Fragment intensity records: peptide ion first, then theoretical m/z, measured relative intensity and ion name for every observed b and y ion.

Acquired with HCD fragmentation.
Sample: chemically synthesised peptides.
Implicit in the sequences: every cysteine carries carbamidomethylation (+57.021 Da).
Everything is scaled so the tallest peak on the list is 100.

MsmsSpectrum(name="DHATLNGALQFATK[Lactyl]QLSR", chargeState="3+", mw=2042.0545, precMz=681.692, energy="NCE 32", msms={
    127.050: (9, "b2++"),
    175.119: (52, "y1"),
    253.093: (2, "b2"),
    262.151: (37, "y2"),
    324.130: (7, "b3"),
    352.208: (2, "y5++"),
    375.235: (18, "y3"),
    402.732: (1, "y6++"),
    425.178: (16, "b4"),
    447.227: (7, "b9++"),
    503.294: (37, "y4"),
    511.785: (9, "y8++"),
    538.262: (16, "b5"),
    575.814: (13, "y9++"),
    584.791: (10, "b11++"),
    620.309: (7, "b12++"),
    652.305: (10, "b6"),
    696.386: (6, "y12++"),
    703.410: (38, "y5"),
    709.326: (20, "b7"),
    780.363: (100, "b8"),
    804.457: (51, "y6"),
    875.495: (49, "y7"),
    893.448: (20, "b9"),
    1021.506: (15, "b10"),
    1022.563: (43, "y8"),
    1168.575: (6, "b11"),
    1263.706: (2, "y10"),
    1334.743: (4, "y11")
})

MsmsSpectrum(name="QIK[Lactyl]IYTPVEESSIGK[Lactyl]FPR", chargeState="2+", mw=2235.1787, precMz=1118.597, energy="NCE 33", msms={
    175.119: (17, "y1"),
    242.150: (11, "b2"),
    272.172: (12, "y2"),
    419.240: (7, "y3"),
    442.266: (46, "b3"),
    555.350: (10, "b4"),
    676.378: (13, "y5"),
    876.494: (6, "y7"),
    963.526: (13, "y8"),
    1092.568: (14, "y9"),
    1221.611: (13, "y10"),
    1320.679: (7, "y11"),
    1417.732: (100, "y12"),
    1518.780: (38, "y13"),
    1681.843: (47, "y14"),
    1794.927: (17, "y15"),
    1995.043: (7, "y16")
})

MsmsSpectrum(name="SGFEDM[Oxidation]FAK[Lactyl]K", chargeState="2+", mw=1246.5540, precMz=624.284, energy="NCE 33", msms={
    145.061: (24, "b2"),
    147.113: (84, "y1"),
    292.129: (32, "b3"),
    347.229: (96, "y2"),
    418.266: (52, "y3"),
    552.258: (9, "y8++"),
    565.334: (48, "y4"),
    712.370: (34, "y5"),
    827.397: (100, "y6"),
    956.439: (83, "y7"),
    1103.508: (6, "y8"),
    1160.529: (6, "y9")
})

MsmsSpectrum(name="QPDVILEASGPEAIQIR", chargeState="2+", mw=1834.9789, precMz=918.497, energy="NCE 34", msms={
    175.119: (53, "y1"),
    226.119: (10, "b2"),
    288.203: (9, "y2"),
    341.146: (10, "b3"),
    416.262: (12, "y3"),
    440.214: (10, "b4"),
    529.346: (5, "y4"),
    553.298: (8, "b5"),
    600.383: (17, "y5"),
    826.478: (29, "y7"),
    883.500: (40, "y8"),
    970.532: (70, "y9"),
    1041.569: (88, "y10"),
    1170.611: (77, "y11"),
    1283.695: (100, "y12"),
    1396.779: (35, "y13"),
    1610.875: (17, "y15")
})

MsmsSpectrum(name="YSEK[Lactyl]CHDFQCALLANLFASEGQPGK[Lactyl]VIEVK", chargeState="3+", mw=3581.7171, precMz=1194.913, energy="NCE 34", msms={
    147.113: (38, "y1"),
    246.181: (34, "y2"),
    375.224: (16, "y3"),
    488.308: (31, "y4"),
    587.376: (31, "y5"),
    941.567: (100, "y8"),
    1126.647: (25, "y10"),
    1342.721: (21, "y12"),
    1413.758: (17, "y13"),
    1560.827: (24, "y14")
})

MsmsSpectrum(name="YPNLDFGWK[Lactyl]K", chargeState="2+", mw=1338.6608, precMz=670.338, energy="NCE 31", msms={
    147.113: (100, "y1"),
    261.123: (65, "b2"),
    347.229: (100, "y2"),
    375.166: (29, "b3"),
    426.716: (7, "y6++"),
    483.258: (8, "y7++"),
    488.250: (19, "b4"),
    533.308: (26, "y3"),
    588.806: (96, "y9++"),
    590.330: (57, "y4"),
    603.277: (25, "b5"),
    737.398: (61, "y5"),
    750.346: (4, "b6"),
    852.425: (90, "y6"),
    965.509: (43, "y7"),
    1079.552: (65, "y8"),
    1176.605: (29, "y9")
})

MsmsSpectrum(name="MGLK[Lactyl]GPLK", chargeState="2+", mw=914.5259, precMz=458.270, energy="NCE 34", msms={
    147.113: (32, "y1"),
    189.069: (18, "b2"),
    260.197: (11, "y2"),
    302.153: (5, "b3"),
    307.697: (1, "y5++"),
    357.250: (23, "y3"),
    364.239: (4, "y6++"),
    414.271: (58, "y4"),
    559.291: (4, "b5"),
    614.387: (50, "y5"),
    727.471: (18, "y6"),
    784.493: (100, "y7")
})

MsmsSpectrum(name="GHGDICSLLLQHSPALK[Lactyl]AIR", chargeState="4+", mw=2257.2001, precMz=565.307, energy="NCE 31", msms={
    175.119: (100, "y1"),
    184.072: (2, "b4++"),
    195.088: (31, "b2"),
    252.109: (4, "b3"),
    280.182: (11, "y4++"),
    288.203: (49, "y2"),
    336.724: (10, "y5++"),
    359.240: (45, "y3"),
    367.136: (29, "b4"),
    420.687: (12, "b8++"),
    420.769: (7, "y7++"),
    464.285: (24, "y8++"),
    477.229: (7, "b9++"),
    480.220: (46, "b5"),
    532.814: (15, "y9++"),
    559.356: (58, "y4"),
    631.364: (1, "y16+++"),
    640.251: (1, "b6"),
    653.385: (61, "y11++"),
    672.440: (39, "y5"),
    709.846: (4, "b13++"),
    709.928: (77, "y12++"),
    743.477: (9, "y6"),
    758.372: (2, "b14++"),
    766.470: (24, "y13++"),
    840.530: (92, "y7"),
    927.562: (49, "y8"),
    986.009: (2, "b18++"),
    1004.056: (2, "y17++"),
    1064.621: (29, "y9"),
    1066.535: (17, "b10"),
    1192.680: (2, "y10")
})